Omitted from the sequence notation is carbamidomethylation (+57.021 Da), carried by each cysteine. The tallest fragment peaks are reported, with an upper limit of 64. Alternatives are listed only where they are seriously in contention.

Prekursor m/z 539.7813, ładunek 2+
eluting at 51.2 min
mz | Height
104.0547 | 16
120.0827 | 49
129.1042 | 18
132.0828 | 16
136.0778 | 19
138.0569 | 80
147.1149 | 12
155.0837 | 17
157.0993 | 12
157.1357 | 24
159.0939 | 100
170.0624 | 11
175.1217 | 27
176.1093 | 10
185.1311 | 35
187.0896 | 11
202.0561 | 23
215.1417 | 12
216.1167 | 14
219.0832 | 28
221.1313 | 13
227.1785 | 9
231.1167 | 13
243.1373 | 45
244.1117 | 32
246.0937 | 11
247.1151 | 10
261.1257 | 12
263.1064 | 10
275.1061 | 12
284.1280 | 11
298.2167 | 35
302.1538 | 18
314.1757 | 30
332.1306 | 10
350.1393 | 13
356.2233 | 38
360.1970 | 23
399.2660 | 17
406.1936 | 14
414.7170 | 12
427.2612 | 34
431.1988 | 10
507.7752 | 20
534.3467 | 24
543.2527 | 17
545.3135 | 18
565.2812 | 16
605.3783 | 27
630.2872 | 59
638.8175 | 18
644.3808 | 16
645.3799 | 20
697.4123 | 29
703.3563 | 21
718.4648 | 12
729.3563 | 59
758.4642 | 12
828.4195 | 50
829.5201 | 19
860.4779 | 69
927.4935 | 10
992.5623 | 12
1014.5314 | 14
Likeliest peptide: AM[Oxidation]YYFVLR
Estimated confidence: 0.99
Next best: none in contention
Modified residues: oxidation on M2
Monoisotopic mass: 1077.5317 Da
Species: Brochothrix thermosphacta
Marked peaks:
104.05 Imm-M
120.08 Imm-F
136.08 Imm-Y
155.08 b2-CH4SO
175.12 y1
219.08 b2
534.35 y4
697.41 y5
860.48 y6
Likely interfering peptide: VGWFDSVVVSHACR (3+, m/z 540.27): b2 157.10, y3 406.19, y4 543.25, y5 630.29, y6 729.36, y7 828.42, y8 927.49, y9 1014.53

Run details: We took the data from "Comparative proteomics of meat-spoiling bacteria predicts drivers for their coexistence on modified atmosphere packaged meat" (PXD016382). The digestion used trypsin. The peptide ions were fragmented by HCD; the mass spectrometer was Q Exactive HF-X.